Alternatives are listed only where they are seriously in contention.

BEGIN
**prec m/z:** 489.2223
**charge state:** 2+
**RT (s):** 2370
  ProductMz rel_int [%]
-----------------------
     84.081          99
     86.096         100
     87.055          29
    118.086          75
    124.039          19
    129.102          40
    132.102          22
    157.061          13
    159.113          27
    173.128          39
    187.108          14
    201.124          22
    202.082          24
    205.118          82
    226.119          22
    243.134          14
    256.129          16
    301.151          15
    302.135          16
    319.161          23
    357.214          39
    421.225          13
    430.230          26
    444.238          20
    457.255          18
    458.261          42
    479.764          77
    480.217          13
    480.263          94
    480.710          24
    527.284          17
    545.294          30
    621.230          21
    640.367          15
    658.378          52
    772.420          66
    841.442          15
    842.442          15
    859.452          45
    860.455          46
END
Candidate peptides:
* GM[+15.9949]SNNTPQL (prob. 90%)
Molecular formula: C38H64N12O16S
Theoretical neutral mass: 976.4284 Da
Precursor mass error: +1.7 ppm
Bond coverage: 3 of 8
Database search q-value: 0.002
Protein: CCR4-NOT transcription complex subunit 2 (CNOT2, Q9NZN8)
Location: 88-96
Organism: Homo sapiens
Observed mass: 976.430 Da
Peak identities: 86.096 (immonium L/I) | 87.055 (immonium N) | 132.102 (y1) | 243.134 (y2-NH3) | 357.214 (y3) | 458.261 (y4) | 480.217 (parent-H2O 2+) | 480.710 (parent-NH3 2+) | 621.230 (b6)

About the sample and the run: Biological source: Homo sapiens. The sample: run type: fraction series; strain: SK-N-MC expressing HLA-A*02:01; material: cells; health: Ewing sarcoma; treatment: interferon gamma; dose: 100 IU/mL; time: 24 h; extract: HLA class I peptides (bb7.2 immunoprecipitation); fraction: 3. The peptides were not produced by a protease digestion step. The fragmentation method was HCD, and the measurements were made on Orbitrap Fusion.